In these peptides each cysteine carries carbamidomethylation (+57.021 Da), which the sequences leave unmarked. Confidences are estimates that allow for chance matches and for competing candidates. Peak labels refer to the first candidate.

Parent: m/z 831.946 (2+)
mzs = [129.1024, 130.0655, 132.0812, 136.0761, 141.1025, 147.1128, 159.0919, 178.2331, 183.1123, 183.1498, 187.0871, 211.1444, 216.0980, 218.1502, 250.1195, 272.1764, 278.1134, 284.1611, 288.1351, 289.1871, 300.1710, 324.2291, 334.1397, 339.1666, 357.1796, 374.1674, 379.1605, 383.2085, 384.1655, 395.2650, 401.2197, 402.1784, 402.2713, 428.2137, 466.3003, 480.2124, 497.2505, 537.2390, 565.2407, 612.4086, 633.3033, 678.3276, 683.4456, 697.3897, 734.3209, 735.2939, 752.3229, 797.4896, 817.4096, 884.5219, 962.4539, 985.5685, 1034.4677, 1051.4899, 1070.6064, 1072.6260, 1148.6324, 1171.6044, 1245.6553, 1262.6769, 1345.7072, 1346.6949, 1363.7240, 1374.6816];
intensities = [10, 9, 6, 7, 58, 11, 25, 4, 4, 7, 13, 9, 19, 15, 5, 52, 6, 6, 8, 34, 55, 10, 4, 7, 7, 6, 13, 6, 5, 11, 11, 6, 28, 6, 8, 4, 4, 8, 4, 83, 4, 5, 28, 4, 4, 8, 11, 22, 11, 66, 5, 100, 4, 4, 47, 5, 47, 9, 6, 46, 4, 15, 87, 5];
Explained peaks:
* 147.11 = y1 +K
* 218.15 = y2 +A
* 289.19 = y3 +A
* 402.27 = y4 +I
* 612.41 = y6 +PI
* 683.45 = y7 +A
* 797.49 = y8 +N
* 884.52 = y9 +S
* 985.57 = y10 +T
* 1148.63 = y11 +Y
* 1262.68 = y12 +N
* 1363.72 = y13 +T
* 300.17 = b2 +IW
* 401.22 = b3 +T
* 678.33 = b5 +NY
* 1051.49 = b9
* 129.10 = y1-H2O
* 1245.66 = y12-NH3
* 1345.71 = y13-H2O
* 1346.69 = y13-NH3
* 383.21 = b3-H2O
* 497.25 = b4-H2O
* 1034.47 = b9-NH3
* 272.18 = a2
* 183.15 = internal-PI-CO
* 211.14 = internal-PI
* 216.10 = internal-TN
* 250.12 = internal-NY-CO
* 278.11 = internal-NY
* 288.14 = internal-WT
* 324.23 = internal-PII
* 374.17 = internal-TSNA
* 379.16 = internal-TNY
* 384.17 = internal-WTN-H2O
* 395.27 = internal-APII
* 402.18 = internal-WTN
* 466.30 = internal-PIIAA
* 480.21 = internal-TNYT
* 565.24 = internal-WTNY
* 136.08 = Imm-Y
* 159.09 = Imm-W
Top hit: IWTNYTSNAPIIAAK, high
PTMs: none; Molecular formula: C77H119N19O22; Theoretical neutral mass: 1661.8777 Da; Explained intensity: 78%; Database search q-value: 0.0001; Source protein: Staphylococcal nuclease domain-containing protein 1 (LOC113498757, A0A7E5W287); Order not shown by the fragments: I1-W2, P10-I11

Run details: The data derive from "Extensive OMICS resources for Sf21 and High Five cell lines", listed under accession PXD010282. The study's record names Spodoptera frugiperda and Trichoplusia ni. Experimental condition: strain: High Five; material: cells; extract: tryptic peptides, high pH reversed-phase prefractionated; method: MaxQuant Andromeda peak list, HCD FTMS. Enzyme used for proteolysis: trypsin. The peak lists were processed by MaxQuant, which moves fragments of known charge to their 1+ m/z.